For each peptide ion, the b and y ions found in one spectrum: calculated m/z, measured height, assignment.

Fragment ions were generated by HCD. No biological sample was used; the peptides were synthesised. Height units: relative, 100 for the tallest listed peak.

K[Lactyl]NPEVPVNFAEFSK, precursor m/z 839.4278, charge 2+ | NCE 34
147.113 <7%> = y1
234.145 <6%> = y2
315.166 <45%> = b2
381.213 <6%> = y3
412.219 <3%> = b3
510.256 <6%> = y4
519.766 <6%> = y9²⁺
541.262 <10%> = b4
581.293 <10%> = y5
640.330 <7%> = b5
682.348 <3%> = y12²⁺
728.361 <8%> = y6
842.404 <13%> = y7
941.473 <5%> = y8
1038.526 <100%> = y9
1137.594 <15%> = y10
1266.636 <5%> = y11
1363.689 <49%> = y12

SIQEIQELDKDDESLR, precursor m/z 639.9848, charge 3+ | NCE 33
175.119 <66%> = y1
201.123 <75%> = b2
288.203 <11%> = y2
329.182 <17%> = b3
375.235 <34%> = y3
431.717 <20%> = y7²⁺
458.225 <10%> = b4
489.230 <23%> = y8²⁺
504.278 <62%> = y4
545.772 <32%> = y9²⁺
610.294 <50%> = y10²⁺
619.305 <58%> = y5
674.323 <48%> = y11²⁺
730.865 <95%> = y12²⁺
734.332 <67%> = y6
795.386 <93%> = y13²⁺
859.416 <95%> = y14²⁺
862.427 <73%> = y7
977.453 <100%> = y8
1090.537 <80%> = y9
1219.580 <75%> = y10
1347.639 <41%> = y11
1460.723 <17%> = y12

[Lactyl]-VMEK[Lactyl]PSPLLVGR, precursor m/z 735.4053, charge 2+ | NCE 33
172.097 <1%> = b1
175.119 <7%> = y1
232.140 <9%> = y2
303.137 <15%> = b2
327.719 <2%> = y6²⁺
331.209 <5%> = y3
419.761 <1%> = y8²⁺
432.180 <7%> = b3
444.293 <2%> = y4
519.819 <2%> = y9²⁺
557.377 <1%> = y5
632.296 <1%> = b4
654.430 <5%> = y6
741.462 <4%> = y7
838.515 <100%> = y8
1038.631 <9%> = y9
1167.673 <6%> = y10
1298.714 <1%> = y11

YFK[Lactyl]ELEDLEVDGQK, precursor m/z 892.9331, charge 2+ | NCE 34
147.113 <35%> = y1
275.171 <14%> = y2
311.139 <21%> = b2
332.193 <95%> = y3
447.220 <74%> = y4
511.255 <100%> = b3
546.288 <55%> = y5
640.298 <21%> = b4
675.331 <52%> = y6
788.415 <57%> = y7
903.442 <68%> = y8
1032.484 <64%> = y9
1110.535 <10%> = b8
1145.568 <81%> = y10
1274.611 <66%> = y11
1474.727 <33%> = y12

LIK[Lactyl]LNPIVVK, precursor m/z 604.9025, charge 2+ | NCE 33
147.113 <26%> = y1
227.175 <21%> = b2
246.181 <21%> = y2
345.250 <19%> = y3
427.292 <43%> = b3
458.334 <2%> = y4
491.818 <20%> = y8²⁺
540.376 <4%> = b4
548.360 <8%> = y9²⁺
555.386 <50%> = y5
654.419 <9%> = b5
669.429 <56%> = y6
751.471 <5%> = b6
782.513 <73%> = y7
982.630 <100%> = y8
1095.714 <3%> = y9

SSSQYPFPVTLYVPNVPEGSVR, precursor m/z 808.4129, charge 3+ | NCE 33
175.071 <3%> = b2
175.119 <31%> = y1
322.672 <2%> = y6²⁺
390.162 <4%> = b4
418.241 <3%> = y4
477.754 <9%> = y9²⁺
547.283 <3%> = y5
553.225 <4%> = b5
644.336 <45%> = y6
743.405 <7%> = y7
797.346 <8%> = b7
857.448 <14%> = y8
954.500 <100%> = y9
1053.569 <8%> = y10
1094.515 <5%> = b10
1207.599 <5%> = b11
1216.632 <9%> = y11
1430.764 <3%> = y13

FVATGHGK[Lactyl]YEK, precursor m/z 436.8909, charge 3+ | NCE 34
147.113 <65%> = y1
247.144 <23%> = b2
276.155 <18%> = y2
417.211 <72%> = y6²⁺
419.229 <29%> = b4
439.219 <26%> = y3
445.722 <39%> = y7²⁺
496.246 <35%> = y8²⁺
531.764 <31%> = y9²⁺
581.299 <4%> = y10²⁺
639.335 <15%> = y4
696.356 <100%> = y5
833.415 <24%> = y6
890.437 <50%> = y7
991.484 <19%> = y8
1062.521 <4%> = y9

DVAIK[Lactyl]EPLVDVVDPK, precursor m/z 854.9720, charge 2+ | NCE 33
147.113 <4%> = y1
215.103 <63%> = b2
244.166 <49%> = y2
286.140 <100%> = b3
359.193 <8%> = y3
399.224 <17%> = b4
458.261 <8%> = y4
491.284 <3%> = y9²⁺
557.329 <11%> = y5
599.340 <5%> = b5
655.864 <1%> = y11²⁺
672.356 <11%> = y6
712.406 <1%> = y12²⁺
728.383 <3%> = b6
771.425 <6%> = y7
884.509 <3%> = y8
981.562 <86%> = y9
1110.604 <37%> = y10
1310.720 <34%> = y11
1423.804 <6%> = y12
1494.841 <2%> = y13

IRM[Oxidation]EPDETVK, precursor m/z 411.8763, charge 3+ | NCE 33
147.113 <100%> = y1
209.118 <26%> = b3²⁺
246.181 <47%> = y2
270.192 <58%> = b2
273.639 <16%> = b4²⁺
322.165 <7%> = b5²⁺
344.679 <26%> = y6²⁺
347.229 <42%> = y3
417.228 <63%> = b3
476.271 <61%> = y4
546.270 <98%> = b4
560.769 <14%> = y9²⁺
591.298 <73%> = y5
688.351 <51%> = y6
758.350 <12%> = b6
887.393 <7%> = b7

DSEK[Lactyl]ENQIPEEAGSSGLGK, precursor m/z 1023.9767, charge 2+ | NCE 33
147.113 <6%> = y1
204.134 <13%> = y2
317.218 <6%> = y3
374.240 <12%> = y4
461.272 <12%> = y5
532.225 <9%> = b4
548.304 <7%> = y6
605.325 <24%> = y7
661.268 <10%> = b5
676.362 <18%> = y8
805.405 <12%> = y9
903.369 <7%> = b7
934.448 <6%> = y10
1031.500 <100%> = y11
1144.584 <10%> = y12
1386.686 <7%> = y14